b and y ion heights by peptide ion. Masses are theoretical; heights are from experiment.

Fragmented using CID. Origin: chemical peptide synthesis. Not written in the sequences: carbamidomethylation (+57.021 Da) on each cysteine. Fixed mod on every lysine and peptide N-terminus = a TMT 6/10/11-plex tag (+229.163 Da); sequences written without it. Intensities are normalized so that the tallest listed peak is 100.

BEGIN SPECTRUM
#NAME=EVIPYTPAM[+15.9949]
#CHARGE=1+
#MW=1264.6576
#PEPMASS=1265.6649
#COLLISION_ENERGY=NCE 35
359.213 (I=4.0) [b1]
435.191 (I=2.0) [y4]
458.281 (I=21.0) [b2]
571.365 (I=76.0) [b3]
668.418 (I=3.0) [b4]
695.307 (I=26.0) [y6]
808.391 (I=6.0) [y7]
831.481 (I=26.0) [b5]
907.459 (I=1.0) [y8]
932.529 (I=100.0) [b6]
1100.619 (I=20.0) [b8]
END SPECTRUM

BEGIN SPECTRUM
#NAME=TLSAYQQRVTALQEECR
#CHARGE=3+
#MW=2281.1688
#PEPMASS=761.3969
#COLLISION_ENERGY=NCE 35
331.218 (I=5.0) [b1]
335.150 (I=27.0) [y2]
444.302 (I=5.0) [b2]
464.192 (I=14.0) [y3]
503.735 (I=2.0) [y8(2+)]
531.334 (I=11.0) [b3]
589.330 (I=13.0) [b8(2+)]
593.235 (I=4.0) [y4]
602.371 (I=19.0) [b4]
631.320 (I=4.0) [y10(2+)]
638.864 (I=7.0) [b9(2+)]
689.388 (I=5.0) [b10(2+)]
695.349 (I=2.0) [y11(2+)]
721.293 (I=10.0) [y5]
724.907 (I=24.0) [b11(2+)]
765.434 (I=7.0) [b5]
781.449 (I=18.0) [b12(2+)]
834.377 (I=9.0) [y6]
840.910 (I=5.0) [y13(2+)]
845.478 (I=26.0) [b13(2+)]
876.428 (I=8.0) [y14(2+)]
893.493 (I=9.0) [b6]
905.415 (I=10.0) [y7]
909.999 (I=29.0) [b14(2+)]
919.944 (I=10.0) [y15(2+)]
974.521 (I=100.0) [b15(2+)]
976.486 (I=16.0) [y16(2+)]
1006.462 (I=19.0) [y8]
1021.552 (I=5.0) [b7]
1054.536 (I=25.0) [b16(2+)]
1105.531 (I=16.0) [y9]
1177.653 (I=5.0) [b8]
1448.806 (I=1.0) [b11]
END SPECTRUM

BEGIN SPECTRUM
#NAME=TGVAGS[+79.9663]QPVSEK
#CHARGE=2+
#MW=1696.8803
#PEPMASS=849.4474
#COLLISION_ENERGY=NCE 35
331.218 (I=10.0) [b1]
376.276 (I=49.0) [y1]
388.239 (I=13.0) [b2]
458.769 (I=3.0) [y6(2+)]
487.308 (I=41.0) [b3]
505.318 (I=13.0) [y2]
542.268 (I=2.0) [y7(2+)]
558.345 (I=28.0) [b4]
570.779 (I=4.0) [y8(2+)]
592.350 (I=34.0) [y3]
606.297 (I=4.0) [y9(2+)]
615.366 (I=20.0) [b5]
655.831 (I=3.0) [y10(2+)]
684.342 (I=89.0) [y11(2+)]
691.419 (I=9.0) [y4]
782.365 (I=80.0) [b6]
788.472 (I=100.0) [y5]
910.423 (I=6.0) [b7]
916.530 (I=50.0) [y6]
1007.476 (I=1.0) [b8]
1083.528 (I=6.0) [y7]
1106.544 (I=10.0) [b9]
1140.550 (I=6.0) [y8]
1193.577 (I=3.0) [b10]
1211.587 (I=17.0) [y9]
1310.656 (I=4.0) [y10]
1322.619 (I=13.0) [b11]
1367.677 (I=9.0) [y11]
END SPECTRUM